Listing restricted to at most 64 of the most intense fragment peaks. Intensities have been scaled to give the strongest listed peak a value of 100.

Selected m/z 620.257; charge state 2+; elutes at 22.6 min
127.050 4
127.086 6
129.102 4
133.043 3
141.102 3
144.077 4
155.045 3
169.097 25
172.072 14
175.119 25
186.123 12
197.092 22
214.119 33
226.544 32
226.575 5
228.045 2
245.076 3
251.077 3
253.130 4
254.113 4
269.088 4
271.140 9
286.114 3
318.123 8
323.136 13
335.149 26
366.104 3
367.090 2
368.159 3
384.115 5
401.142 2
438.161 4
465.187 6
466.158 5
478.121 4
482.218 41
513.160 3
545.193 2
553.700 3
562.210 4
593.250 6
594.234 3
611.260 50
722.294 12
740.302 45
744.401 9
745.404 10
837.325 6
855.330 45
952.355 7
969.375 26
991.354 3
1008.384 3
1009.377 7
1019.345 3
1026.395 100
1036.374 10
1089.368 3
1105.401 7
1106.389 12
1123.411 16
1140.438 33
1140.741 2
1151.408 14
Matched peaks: y8 at 1026.395, y4 at 611.260, y5 at 740.302, y6 at 855.330, y3 at 482.218, y9 at 1140.438, b2 at 214.119, y7 at 969.375, y2 at 335.149, y1 at 175.119, b2-NH3 at 197.092, y9-NH3 at 1123.411, internal NG at 172.072, y5-H2O at 722.294, a2 at 186.123, b3 at 271.140, y2-NH3 at 318.123, y8-NH3 at 1009.377, y7-NH3 at 952.355, y4-H2O at 593.250, y3-NH3 at 465.187, y6-H2O at 837.325, y9-NH3^2+ at 562.210, b3-H2O at 253.130, b3-NH3 at 254.113, internal NG-CO at 144.077, b4-NH3 at 368.159, y4-NH3 at 594.234, imm C(cam) at 133.043, internal DE at 245.076, internal NGN at 286.114, y8-H2O at 1008.384, internal NGND at 401.142
Interpretation: VNGNDEEFC(+57.02)R
Confidence in the match: confident, 99%
Mods: carbamidomethylation on C9
Elemental formula: C49H74N16O20S
Monoisotopic mass: 1238.4986 Da
Share of listed intensity explained: 74%
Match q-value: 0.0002
Species: Fervidobacterium pennivorans
Stretches of unproven order: none

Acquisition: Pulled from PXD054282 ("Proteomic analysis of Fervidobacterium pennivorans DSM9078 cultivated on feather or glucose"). The sample is from Fervidobacterium pennivorans DSM 9078. Experimental condition: strain: DSM 9078; genome: CP003260. The proteins underwent trypsin digestion. Measured on Orbitrap Exploris 480.